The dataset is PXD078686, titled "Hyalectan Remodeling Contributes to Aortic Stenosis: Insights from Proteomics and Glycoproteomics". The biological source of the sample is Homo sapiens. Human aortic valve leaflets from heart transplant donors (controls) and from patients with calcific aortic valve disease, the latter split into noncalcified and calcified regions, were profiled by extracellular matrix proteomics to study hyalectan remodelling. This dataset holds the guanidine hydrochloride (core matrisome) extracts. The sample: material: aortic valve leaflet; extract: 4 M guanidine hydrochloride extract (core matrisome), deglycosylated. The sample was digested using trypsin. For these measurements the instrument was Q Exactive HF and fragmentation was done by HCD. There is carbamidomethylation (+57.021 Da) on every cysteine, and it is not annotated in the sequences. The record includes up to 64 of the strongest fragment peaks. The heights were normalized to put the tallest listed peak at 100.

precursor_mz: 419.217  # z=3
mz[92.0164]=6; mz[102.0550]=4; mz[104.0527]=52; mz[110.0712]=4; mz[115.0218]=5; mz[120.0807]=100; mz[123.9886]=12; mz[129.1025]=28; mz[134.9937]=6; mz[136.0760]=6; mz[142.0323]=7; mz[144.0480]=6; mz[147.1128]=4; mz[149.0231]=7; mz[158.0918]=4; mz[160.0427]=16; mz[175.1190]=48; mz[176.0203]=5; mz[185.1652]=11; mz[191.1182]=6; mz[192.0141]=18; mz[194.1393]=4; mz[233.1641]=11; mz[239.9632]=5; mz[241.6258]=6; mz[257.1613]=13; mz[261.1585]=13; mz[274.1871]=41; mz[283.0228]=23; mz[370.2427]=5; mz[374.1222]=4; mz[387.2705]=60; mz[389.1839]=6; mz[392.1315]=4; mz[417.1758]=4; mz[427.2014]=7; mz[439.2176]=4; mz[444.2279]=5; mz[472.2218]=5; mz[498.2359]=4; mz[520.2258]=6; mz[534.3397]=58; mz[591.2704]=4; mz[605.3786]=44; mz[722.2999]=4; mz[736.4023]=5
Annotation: 175.1190 y1 +R, 274.1871 y2 +V, 387.2705 y3 +L, 194.1393 y3++, 534.3397 y4 +F, 605.3786 y5 +A, 389.1839 b3 +MKE, 520.2258 b4 +M, 722.2999 b6 +MA, 158.0918 y1-NH3, 257.1613 y2-NH3, 370.2427 y3-NH3, 233.1641 int FL-CO, 261.1585 int FL, 374.1222 int EMM-H2O, 392.1315 int EMM, 102.0550 imm E, 104.0527 imm M, 120.0807 imm F
Putative IDs:
1) MKEMMAFLVR (confident)
Modifications: none; Elemental formula: C55H94N14O13S3; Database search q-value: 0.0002; Taxon: Homo sapiens; Order taken from the database: M1-E3